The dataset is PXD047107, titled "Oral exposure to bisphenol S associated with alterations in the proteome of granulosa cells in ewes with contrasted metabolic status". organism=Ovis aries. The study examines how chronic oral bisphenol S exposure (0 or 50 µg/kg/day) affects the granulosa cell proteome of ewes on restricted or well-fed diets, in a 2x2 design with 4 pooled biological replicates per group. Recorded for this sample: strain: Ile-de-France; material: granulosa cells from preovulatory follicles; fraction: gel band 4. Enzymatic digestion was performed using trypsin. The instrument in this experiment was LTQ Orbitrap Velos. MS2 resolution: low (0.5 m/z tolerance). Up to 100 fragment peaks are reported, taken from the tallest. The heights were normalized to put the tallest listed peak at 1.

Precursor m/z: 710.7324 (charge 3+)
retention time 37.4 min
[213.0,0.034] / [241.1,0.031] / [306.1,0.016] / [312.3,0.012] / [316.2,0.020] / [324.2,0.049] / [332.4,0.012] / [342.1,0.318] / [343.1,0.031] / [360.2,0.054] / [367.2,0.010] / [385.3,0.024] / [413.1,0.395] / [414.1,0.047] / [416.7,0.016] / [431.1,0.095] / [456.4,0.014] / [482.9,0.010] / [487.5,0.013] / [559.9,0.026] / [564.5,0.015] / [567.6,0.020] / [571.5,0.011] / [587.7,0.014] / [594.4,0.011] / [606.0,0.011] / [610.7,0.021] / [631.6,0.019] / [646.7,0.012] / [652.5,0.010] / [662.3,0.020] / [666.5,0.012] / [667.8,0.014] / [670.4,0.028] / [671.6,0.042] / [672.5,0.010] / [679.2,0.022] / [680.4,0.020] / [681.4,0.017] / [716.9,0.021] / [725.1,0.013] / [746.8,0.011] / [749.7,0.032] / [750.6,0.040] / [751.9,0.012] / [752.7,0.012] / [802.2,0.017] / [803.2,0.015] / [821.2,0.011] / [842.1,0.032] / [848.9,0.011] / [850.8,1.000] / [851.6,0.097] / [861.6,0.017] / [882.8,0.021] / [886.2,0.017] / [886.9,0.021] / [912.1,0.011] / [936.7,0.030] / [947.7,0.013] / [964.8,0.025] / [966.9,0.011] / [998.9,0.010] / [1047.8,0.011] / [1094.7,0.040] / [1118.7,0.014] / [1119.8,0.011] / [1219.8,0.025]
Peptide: [+42.0106]-SETAPVAPAVAPPAEKTPVKK - fairly high, 90%
PTMs: acetylation on the N-terminus
Calculated mass: 2129.1732 Da
Precursor mass error: +1.0 ppm
Intensity explained: 65%
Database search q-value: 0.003
Precursor neutral mass: 2129.175 Da
Peaks accounted for: 1094.7 (y_10), 716.9 (y_14++), 850.8 (y_17++), 936.7 (y_19++), 360.2 (b_3), 431.1 (b_4), 241.1 (b_2-H2O), 342.1 (b_3-H2O), 413.1 (b_4-H2O), 670.4 (a_7), 414.1 (b_4-H2O 13C)